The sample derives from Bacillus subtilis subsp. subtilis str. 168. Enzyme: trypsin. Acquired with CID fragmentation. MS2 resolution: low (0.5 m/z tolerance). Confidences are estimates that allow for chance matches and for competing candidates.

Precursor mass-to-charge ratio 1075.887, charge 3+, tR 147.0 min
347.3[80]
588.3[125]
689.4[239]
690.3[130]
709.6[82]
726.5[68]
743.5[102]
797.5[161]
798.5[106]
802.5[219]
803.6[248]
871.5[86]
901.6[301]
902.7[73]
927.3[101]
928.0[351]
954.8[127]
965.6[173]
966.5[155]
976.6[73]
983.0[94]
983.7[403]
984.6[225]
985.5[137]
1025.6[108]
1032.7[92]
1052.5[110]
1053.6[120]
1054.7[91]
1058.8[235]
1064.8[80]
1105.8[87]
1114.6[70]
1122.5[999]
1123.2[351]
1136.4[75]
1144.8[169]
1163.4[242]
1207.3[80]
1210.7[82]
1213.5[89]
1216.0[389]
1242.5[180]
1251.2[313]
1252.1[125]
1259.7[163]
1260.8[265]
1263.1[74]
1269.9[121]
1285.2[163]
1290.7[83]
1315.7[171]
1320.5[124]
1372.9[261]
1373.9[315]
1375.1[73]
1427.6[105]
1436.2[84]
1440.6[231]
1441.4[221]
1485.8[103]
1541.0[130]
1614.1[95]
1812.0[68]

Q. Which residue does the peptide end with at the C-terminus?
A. K, lysine.

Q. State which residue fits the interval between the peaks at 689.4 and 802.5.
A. The gap comes to 113.1. The residue that fits is leucine or isoleucine (L/I), residue mass 113.1.

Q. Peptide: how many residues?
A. Residue count: 29.

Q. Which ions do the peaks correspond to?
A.
- y3, 347.3
- y5, 588.3
- y6, 689.4
- y6 M+1, 690.3
- b7, 726.5
- y13 2+, 743.5
- b8, 797.5
- b8 M+1, 798.5
- y7, 802.5
- y8, 901.6
- y8 M+1, 902.7
- b17 2+, 928.0
- b9-H2O, 965.6
- b9, 983.7
- b9 M+1, 984.6
- b19-H2O 2+, 1032.7
- b10-H2O, 1052.5
- b10-NH3, 1053.6
- b10-NH3 M+1, 1054.7
- y20 2+, 1122.5
- y10, 1144.8
- b21 2+, 1163.4
- y11, 1259.7
- y23 2+, 1315.7
- y12, 1372.9
- y25 2+, 1436.2
- b26 2+, 1440.6
- y13, 1485.8
- y14, 1614.1

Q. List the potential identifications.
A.
#1 GQGIQLEAWSPLM[Oxidation]QGQLLDNEVLTQIAEK (confident)

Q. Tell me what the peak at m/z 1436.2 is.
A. m/z 1436.2, ion y25 2+, the last 25 residues (QLEAWSPLMQGQLLDNEVLTQIAEK), charge 2+.

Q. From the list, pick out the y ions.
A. y3, y5, y6, y7, y8, y10, y11, y12, y13, y14, y20, y23 and y25.

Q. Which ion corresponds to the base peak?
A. m/z 1122.5 is identified as y20 2+, representing the last 20 residues (SPLMQGQLLDNEVLTQIAEK), charge 2+.

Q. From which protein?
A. Glyoxal reductase (yvgN, O32210), residues 181 to 209.